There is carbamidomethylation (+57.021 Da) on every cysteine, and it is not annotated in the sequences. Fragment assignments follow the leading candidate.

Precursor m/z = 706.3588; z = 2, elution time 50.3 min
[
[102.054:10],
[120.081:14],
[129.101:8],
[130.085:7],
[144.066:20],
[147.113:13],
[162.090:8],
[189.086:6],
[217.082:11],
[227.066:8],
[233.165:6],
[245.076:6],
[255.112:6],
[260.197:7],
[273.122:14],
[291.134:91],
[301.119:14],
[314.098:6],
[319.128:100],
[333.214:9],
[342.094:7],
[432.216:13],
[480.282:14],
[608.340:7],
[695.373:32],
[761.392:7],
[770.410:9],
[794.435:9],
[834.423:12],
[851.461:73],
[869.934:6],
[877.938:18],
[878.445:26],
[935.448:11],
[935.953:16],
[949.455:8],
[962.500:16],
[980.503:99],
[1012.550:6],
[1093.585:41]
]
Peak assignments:
- 147.113: y1 +K
- 333.214: y3 +SV
- 480.282: y4 +F
- 608.340: y5 +Q
- 695.373: y6 +S
- 794.435: y7 +V
- 851.461: y8 +G
- 980.503: y9 +E
- 1093.585: y10 +I
- 319.128: b2 +[+42.0106]-EF
- 432.216: b3 +I
- 129.101: y1-H2O
- 130.085: y1-NH3
- 962.500: y9-H2O
- 301.119: b2-H2O
- 144.066: a1
- 291.134: a2
- 102.054: Imm-E
- 120.081: Imm-F
Candidate sequences:
1. [+42.0106]-EFIEGVSQFSVK (prob. 99%)
Modifications: acetylation on the N-terminus; Monoisotopic mass: 1410.7031 Da; Matched intensity: 74%; Protein: Calcineurin subunit B type 1 (PPP3R1, P63098); Observed mass: 1410.703 Da; Order not shown by the fragments: E1-F2, S10-V11

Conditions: Material from Homo sapiens was analysed. Enzyme used for proteolysis: trypsin. Ions fragmented via HCD.